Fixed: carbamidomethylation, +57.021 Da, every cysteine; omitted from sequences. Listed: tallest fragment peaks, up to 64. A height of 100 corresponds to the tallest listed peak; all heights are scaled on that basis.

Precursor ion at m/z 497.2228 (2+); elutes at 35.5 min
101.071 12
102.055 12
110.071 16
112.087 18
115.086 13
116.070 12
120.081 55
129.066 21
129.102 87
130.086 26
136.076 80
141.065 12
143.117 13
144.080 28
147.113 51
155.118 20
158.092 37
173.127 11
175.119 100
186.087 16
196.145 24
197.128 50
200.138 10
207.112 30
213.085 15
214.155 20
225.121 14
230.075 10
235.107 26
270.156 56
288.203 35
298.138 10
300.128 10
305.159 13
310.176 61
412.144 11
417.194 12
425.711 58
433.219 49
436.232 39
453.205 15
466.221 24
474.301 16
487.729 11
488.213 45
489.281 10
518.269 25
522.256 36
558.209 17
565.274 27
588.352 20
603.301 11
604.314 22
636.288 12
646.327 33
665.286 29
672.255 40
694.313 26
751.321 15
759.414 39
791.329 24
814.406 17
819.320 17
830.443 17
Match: (fo)-DREEGGFR - 0.80; none of these - 0.20
Neutral mass: 992.431 Da
Fragment annotation: 102.06 [immonium E]; 112.09 [immonium R-NH3]; 120.08 [immonium F]; 158.09 [y1-NH3]; 175.12 [y1]; 300.13 [b2]; 305.16 [y2-NH3]; 412.14 [b3-NH3]; 417.19 [y7-NH3++]; 425.71 [y7++]; 436.23 [y4]; 488.21 [parent-H2O++]; 558.21 [b4]; 565.27 [y5]; 672.26 [b6]; 694.31 [y6]; 791.33 [a7]; 819.32 [b7]

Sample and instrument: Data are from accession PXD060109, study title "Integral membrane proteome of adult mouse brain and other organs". This one is from Mus musculus. Recorded for this sample: genotype: wild type; material: skeletal muscle; extract: integral membrane fraction (carbonate-extracted); time: adult. Digest: trypsin.